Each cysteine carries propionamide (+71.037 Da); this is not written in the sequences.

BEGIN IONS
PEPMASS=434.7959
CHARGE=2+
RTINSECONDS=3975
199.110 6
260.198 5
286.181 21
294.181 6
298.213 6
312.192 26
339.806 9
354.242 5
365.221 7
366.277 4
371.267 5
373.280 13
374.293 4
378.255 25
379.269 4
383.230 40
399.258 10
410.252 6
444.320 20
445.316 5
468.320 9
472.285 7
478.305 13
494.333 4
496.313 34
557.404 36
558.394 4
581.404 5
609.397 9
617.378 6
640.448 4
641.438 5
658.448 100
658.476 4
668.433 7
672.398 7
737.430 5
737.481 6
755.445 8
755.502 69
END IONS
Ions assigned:
658.448  y(6)
755.502  y(7)
383.230  internal-PTLA
557.404  y(5)
496.313  b(5)
312.192  b(3)
378.255  y(7)²⁺
444.320  y(4)
373.280  y(3)
478.305  b(5)-H2O
399.258  internal-TLAL
609.397  b(6)
468.320  a(5)
294.181  b(3)-H2O
298.213  internal-LAL
260.198  y(2)
581.404  a(6)
640.448  y(6)-H2O
Candidates:
* IPTLALLK | 99%
Modified residues: none; Calculated monoisotopic mass: 867.5793 Da; Precursor mass error: -2.4 ppm; Matched intensity: 75%; Backbone bonds with an ion: 6 of 7; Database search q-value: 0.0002; Protein match: Thioredoxin domain-containing protein 9 (TXNDC9, O14530); Residues: 143-150; Peptide ends: one end was not made by the enzyme

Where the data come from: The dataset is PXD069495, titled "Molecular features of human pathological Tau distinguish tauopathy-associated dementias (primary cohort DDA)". The sample was prepared from Homo sapiens. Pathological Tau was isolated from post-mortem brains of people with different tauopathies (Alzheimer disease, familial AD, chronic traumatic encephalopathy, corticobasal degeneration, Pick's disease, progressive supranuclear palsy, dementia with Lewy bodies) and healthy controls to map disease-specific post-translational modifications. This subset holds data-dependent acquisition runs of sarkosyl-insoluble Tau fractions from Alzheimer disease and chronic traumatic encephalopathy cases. Sample details: material: cerebral cortex; clinical group: Alzheimer disease; extract: sarkosyl-insoluble fraction. Proteins were proteolysed with trypsin. Instrument: timsTOF Pro.